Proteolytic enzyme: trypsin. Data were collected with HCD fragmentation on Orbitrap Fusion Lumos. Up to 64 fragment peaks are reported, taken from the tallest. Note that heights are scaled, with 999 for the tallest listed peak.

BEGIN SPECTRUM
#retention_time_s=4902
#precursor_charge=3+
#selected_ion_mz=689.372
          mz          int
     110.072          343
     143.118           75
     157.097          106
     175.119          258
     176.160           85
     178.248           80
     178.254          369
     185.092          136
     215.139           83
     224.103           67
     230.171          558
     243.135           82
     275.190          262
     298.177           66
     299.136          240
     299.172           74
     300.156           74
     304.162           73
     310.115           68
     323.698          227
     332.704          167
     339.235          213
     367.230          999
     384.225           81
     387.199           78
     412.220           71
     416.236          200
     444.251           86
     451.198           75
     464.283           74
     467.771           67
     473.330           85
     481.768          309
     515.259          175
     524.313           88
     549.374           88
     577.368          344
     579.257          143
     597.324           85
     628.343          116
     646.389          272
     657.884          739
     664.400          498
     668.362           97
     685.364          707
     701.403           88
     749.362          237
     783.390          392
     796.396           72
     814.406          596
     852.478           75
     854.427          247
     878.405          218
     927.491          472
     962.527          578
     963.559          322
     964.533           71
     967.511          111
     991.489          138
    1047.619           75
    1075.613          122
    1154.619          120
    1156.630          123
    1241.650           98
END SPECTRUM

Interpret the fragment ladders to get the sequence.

The precursor at m/z 689.372, charge 3+, has a neutral mass of 2065.094 Da.

With water plus a proton (19.018) as the starting point, the y ladder from the C-terminus reads:
y1 175.119: +156.101 = R
y2 304.162: +129.043 = E
y3 451.198: +147.036 = M(+15.99)
y4 579.257: +128.059 = Q
y6 749.362: +170.105 = possibly A + V, or G + L/I
y7 878.405: +129.043 = E
y8 991.489: +113.084 = L/I
Step from the last y ion to MH+: 1074.61 = a gap, left open

b series, N-terminal residue first, counted from a proton (1.007):
b1 367.230: +366.223 = H with the terminal +229.16
b2 464.283: +97.053 = P
b3 577.368: +113.085 = L/I
b4 664.400: +87.032 = S
b? 962.527: +298.127 = a gap, left open
b? 1075.613: +113.086 = L/I

Putting the steps together: [+229.1629]-HPLS[298.127 Da]LLE[170.105 Da]QM[+15.9949]ER. This is not a full sequence. Each L may be isoleucine.

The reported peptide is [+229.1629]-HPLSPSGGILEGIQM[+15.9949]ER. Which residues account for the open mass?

298.127: PSGG, 298.128 by calculation
170.105: GI, 170.106 by calculation
Peptide mass: 2065.083 Da (calculated).

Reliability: very high
Marked peaks: 175.119 = y1 | 304.162 = y2 | 451.198 = y3 | 579.257 = y4 | 749.362 = y6 | 878.405 = y7 | 991.489 = y8 | 367.230 = b1 | 464.283 = b2 | 577.368 = b3 | 664.400 = b4 | 332.704 = b4++ | 962.527 = b8 | 481.768 = b8++ | 1075.613 = b9 | 387.199 = y3-CH4SO | 515.259 = y4-CH4SO | 628.343 = y5-CH4SO | 685.364 = y6-CH4SO | 814.406 = y7-CH4SO | 927.491 = y8-CH4SO | 1154.619 = y11-CH4SO | 1241.650 = y12-CH4SO | 646.389 = b4-H2O | 323.698 = b4-H2O++ | 444.251 = b7-H2O++ | 339.235 = a1 | 549.374 = a3 | 1047.619 = a9 | 157.097 = internal-SP-CO | 185.092 = internal-SP | 215.139 = internal-LE-CO | 243.135 = internal-LE | 298.177 = internal-PLS | 299.136 = internal-PSGG | 299.172 = internal-GIQ | 300.156 = internal-LEG | 412.220 = internal-PSGGI | 110.072 = Imm-H | 230.171 = cleaved tag